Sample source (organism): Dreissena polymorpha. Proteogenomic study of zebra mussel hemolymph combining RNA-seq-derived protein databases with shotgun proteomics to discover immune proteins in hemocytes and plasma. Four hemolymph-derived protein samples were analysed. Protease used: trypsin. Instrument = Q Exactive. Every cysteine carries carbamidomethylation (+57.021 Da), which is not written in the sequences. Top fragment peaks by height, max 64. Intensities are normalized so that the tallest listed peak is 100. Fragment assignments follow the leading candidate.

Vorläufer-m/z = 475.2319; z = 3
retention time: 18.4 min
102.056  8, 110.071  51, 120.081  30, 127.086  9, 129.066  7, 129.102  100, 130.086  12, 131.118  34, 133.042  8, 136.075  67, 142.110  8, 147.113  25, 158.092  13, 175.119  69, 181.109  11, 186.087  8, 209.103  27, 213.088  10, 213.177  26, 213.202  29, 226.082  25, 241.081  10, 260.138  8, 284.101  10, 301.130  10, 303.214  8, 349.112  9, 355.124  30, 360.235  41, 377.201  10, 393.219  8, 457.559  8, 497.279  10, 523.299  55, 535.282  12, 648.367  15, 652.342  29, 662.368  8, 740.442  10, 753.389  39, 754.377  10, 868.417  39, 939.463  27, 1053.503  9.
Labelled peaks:
175.119	y_1
303.214	y_2
360.235	y_3
523.299	y_4
652.342	y_5
753.389	y_6
377.201	y_6(2+)
868.417	y_7
1053.503	y_9
158.092	y_1-17
186.087	int NA
102.056	imm. E
136.075	imm. Y
Assignment: IQENADTEYGKR (confidence 99%)
Chemical formula: C59H94N18O23
Error: -0.0 ppm
Intensity explained: 40%
Order not shown by the fragments: I1-E3, N4-A5